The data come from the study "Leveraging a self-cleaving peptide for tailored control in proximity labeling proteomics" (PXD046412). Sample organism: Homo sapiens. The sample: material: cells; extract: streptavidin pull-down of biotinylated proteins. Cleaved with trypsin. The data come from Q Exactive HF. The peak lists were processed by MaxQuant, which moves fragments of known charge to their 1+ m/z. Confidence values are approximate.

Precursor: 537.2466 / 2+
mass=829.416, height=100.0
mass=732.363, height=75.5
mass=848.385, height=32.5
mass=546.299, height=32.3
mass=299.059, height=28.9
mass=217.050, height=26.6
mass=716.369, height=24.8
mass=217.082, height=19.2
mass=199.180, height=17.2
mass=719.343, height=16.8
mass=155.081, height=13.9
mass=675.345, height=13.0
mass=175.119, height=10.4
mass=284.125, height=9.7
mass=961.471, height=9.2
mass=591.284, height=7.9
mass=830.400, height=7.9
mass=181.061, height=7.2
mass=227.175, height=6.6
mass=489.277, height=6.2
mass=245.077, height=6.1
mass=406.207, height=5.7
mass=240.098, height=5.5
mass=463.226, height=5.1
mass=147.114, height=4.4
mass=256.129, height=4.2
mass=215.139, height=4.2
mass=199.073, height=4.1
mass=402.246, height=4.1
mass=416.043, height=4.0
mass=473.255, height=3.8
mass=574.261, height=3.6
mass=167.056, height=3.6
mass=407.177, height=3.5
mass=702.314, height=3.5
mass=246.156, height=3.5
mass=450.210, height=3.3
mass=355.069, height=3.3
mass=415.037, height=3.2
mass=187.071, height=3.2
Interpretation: DEPGEGSGVAR [99%]
Modified residues: none; Chemical formula: C42H68N14O19; Monoisotopic mass: 1072.4785 Da; Precursor mass error: +0.1 ppm; Matched intensity: 55%; Bonds covered: 8 of 10; Taxon: Homo sapiens; Measured neutral mass: 1072.479 Da; Stretches of unproven order: D1-E2, G8-V9
Matched peaks:
829.416	y9
732.363	y8
546.299	y6
217.082	a2
155.081	int(PG)
675.345	y7
175.119	y1
284.125	int(EPG)
489.277	y5
245.077	b2
406.207	y9-H2O 2+
402.246	y4
246.156	y2
187.071	int(GE)